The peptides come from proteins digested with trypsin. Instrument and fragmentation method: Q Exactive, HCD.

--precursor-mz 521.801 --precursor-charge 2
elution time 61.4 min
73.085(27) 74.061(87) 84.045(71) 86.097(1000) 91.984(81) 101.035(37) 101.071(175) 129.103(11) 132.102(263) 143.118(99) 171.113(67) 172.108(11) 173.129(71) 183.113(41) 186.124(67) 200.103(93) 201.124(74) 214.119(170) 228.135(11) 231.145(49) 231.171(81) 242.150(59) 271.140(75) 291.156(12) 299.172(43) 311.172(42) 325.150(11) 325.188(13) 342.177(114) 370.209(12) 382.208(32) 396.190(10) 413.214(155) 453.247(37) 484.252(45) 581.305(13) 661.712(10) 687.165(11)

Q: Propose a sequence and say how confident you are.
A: {"[+43.0058]-GLQAAQVTVL": "very likely"}

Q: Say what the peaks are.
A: imm(T) 74.061, imm(Q-NH3) 84.045, imm(L/I) 86.097, b1 101.035, imm(Q) 101.071, y1 132.102, internal QA-CO 172.108, internal VT-CO 173.129, internal VT-H2O 183.113, a2 186.124, internal QA 200.103, internal VT 201.124, b2 214.119, internal QV 228.135, y2 231.171, internal LQ 242.150, internal QAA 271.140, internal AQV 299.172, b3-NH3 325.150, b3 342.177, internal AAQV 370.209, b4-NH3 396.190, b4 413.214, b5 484.252